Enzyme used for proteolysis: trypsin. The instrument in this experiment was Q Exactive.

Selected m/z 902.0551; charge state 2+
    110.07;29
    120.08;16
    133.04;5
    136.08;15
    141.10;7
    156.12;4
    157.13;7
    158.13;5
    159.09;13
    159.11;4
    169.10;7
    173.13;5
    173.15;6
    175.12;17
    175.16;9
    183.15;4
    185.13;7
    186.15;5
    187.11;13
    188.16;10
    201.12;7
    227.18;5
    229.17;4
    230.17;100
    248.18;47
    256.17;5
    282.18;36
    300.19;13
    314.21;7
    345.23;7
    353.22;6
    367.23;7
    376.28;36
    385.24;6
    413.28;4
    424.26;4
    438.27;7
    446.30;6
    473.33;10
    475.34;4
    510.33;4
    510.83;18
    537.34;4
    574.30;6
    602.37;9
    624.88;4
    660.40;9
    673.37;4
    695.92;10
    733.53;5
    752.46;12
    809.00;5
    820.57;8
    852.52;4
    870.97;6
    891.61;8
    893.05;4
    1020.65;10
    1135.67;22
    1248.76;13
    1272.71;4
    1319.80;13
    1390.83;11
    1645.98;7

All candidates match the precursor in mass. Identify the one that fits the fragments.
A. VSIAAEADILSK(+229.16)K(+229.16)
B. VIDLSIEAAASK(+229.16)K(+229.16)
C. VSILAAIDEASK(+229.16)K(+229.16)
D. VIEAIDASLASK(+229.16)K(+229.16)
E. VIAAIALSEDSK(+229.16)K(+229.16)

Pick C, VSILAAIDEASK(+229.16)K(+229.16). Matched b and y ion counts: 8 for A, 5 for B, 18 for C, 5 for D and 4 for E.

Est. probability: 99%
Interpreted peaks: a2 159.11, b2-H2O 169.10, b2 187.11, tag ion 230.17, int LAA 256.17, b3-H2O 282.18, b3 300.19, int SIL 314.21, y1 376.28, b4 413.28, b6-H2O 537.34, y7++ 624.88, y8++ 660.40, y9++ 695.92, y2 733.53, y10++ 752.46, y11++ 809.00, y3 820.57, y12++ 852.52, y4 891.61, parent-H2O++ 893.05, y5 1020.65, y6 1135.67, y7 1248.76, y8 1319.80, y9 1390.83